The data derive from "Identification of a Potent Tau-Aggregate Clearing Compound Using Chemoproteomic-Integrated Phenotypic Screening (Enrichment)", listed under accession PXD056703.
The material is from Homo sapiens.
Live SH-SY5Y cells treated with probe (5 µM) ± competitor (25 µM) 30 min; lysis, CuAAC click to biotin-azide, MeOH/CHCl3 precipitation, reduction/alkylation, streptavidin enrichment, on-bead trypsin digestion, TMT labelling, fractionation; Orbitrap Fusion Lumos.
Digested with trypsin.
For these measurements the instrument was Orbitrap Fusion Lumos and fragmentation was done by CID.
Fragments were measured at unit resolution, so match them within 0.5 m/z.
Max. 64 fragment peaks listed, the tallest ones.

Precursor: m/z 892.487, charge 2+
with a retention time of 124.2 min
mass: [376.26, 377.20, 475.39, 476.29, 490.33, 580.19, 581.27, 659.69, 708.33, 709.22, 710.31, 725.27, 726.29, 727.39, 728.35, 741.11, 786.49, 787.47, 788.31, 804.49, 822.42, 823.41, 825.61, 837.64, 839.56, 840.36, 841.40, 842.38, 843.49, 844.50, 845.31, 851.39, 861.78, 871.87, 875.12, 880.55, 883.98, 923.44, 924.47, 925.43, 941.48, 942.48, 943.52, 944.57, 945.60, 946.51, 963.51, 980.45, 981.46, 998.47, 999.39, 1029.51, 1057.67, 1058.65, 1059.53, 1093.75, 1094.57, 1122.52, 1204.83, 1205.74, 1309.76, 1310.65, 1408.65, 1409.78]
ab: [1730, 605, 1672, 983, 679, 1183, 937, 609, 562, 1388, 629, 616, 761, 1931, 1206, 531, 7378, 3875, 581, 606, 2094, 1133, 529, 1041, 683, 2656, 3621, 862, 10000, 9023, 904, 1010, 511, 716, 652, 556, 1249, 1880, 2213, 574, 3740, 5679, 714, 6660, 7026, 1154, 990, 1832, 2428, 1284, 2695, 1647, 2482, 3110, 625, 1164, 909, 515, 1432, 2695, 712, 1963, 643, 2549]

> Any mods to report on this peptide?
Yes - a TMT 6/10/11-plex tag on K14.

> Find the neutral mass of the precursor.
Applying (m/z − 1.00728) × 2 yields 1782.959 Da.

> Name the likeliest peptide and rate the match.
DTSYLFITGPDVVK[TMT6plex]
Certainty: 0.99

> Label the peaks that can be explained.
y1 (376.26); y1+i (377.20); y2 (475.39); b5 (580.19); y10^2 (659.69); b6 (727.39); y11^2 (741.11); y5 (786.49); y5+i (787.47); b7-H2O (822.42); b7-H2O+i (823.41); y6-H2O (825.61); b7 (840.36); y6 (843.49); b8-H2O (923.44); b8 (941.48); y7 (944.57); b9-H2O (980.45); b9 (998.47); y8 (1057.67); y9 (1204.83); b12 (1309.76); b13 (1408.65)

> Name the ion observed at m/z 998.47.
m/z: 998.47 | Ion: b9 | Description: the first 9 residues (DTSYLFITG), charge 1+

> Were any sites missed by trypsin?
No.